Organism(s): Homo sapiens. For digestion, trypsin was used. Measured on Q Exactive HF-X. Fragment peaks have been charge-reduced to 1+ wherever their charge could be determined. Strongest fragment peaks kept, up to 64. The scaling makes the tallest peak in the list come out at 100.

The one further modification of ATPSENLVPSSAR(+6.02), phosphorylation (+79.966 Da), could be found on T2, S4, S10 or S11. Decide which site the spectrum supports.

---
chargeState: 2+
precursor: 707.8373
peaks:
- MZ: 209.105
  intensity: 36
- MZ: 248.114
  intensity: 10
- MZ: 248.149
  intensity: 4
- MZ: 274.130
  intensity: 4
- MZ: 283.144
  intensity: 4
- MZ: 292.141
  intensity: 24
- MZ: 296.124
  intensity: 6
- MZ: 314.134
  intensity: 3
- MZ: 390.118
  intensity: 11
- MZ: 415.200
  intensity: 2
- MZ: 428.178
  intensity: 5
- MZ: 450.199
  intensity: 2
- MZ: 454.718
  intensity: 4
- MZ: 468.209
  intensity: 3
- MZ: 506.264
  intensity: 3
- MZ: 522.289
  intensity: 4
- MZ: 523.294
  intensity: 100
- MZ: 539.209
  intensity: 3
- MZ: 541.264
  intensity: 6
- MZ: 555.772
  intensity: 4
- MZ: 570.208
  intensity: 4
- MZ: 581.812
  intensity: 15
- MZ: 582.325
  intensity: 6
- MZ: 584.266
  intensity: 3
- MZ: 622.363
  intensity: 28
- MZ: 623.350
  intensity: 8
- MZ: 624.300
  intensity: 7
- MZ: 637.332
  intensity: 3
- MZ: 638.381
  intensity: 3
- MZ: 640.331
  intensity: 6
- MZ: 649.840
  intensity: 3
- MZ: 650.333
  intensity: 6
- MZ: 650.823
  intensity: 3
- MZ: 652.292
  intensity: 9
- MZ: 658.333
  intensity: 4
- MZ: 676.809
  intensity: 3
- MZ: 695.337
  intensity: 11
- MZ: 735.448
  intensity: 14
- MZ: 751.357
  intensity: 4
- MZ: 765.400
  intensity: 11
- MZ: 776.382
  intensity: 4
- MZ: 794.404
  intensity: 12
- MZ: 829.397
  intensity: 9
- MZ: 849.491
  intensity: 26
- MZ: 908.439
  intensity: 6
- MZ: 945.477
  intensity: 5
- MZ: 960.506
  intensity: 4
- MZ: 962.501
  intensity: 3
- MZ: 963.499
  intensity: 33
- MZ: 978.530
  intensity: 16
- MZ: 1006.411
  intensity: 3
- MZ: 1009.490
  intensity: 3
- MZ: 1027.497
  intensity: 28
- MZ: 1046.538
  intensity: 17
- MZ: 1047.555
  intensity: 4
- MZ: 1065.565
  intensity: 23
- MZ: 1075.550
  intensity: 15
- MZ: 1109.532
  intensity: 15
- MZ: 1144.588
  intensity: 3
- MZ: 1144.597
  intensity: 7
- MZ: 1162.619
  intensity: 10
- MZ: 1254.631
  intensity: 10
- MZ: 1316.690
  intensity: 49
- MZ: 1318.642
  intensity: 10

Ion evidence (y11^2+ at 581.812, y10 at 1065.565 and y11 at 1162.619) fits T2, not S4. ion(s): y5 at 523.294, y6 at 622.363 and y8 at 849.491 | fits: T2 | does not fit: S10. Checked against y5 at 523.294, y6 at 622.363 and y8 at 849.491: T2 fits, no fit for S11. T2 carries the modification: AT(+79.97)PSENLVPSSAR(+6.02).

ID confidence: confident, 99%
Peak labels:
- 523.29: y5
- 622.36: y6
- 735.45: y7
- 849.49: y8
- 978.53: y9
- 1065.57: y10
- 1162.62: y11
- 581.81: y11^2+
- 506.26: y5-17
- 1047.56: y10-18
- 468.21: b5-98
- 695.34: b7-98
- 794.40: b8-98
- 296.12: internal PSE-18
- 314.13: internal PSE
- 428.18: internal PSEN
- 541.26: internal PSENL
- 640.33: internal PSENLV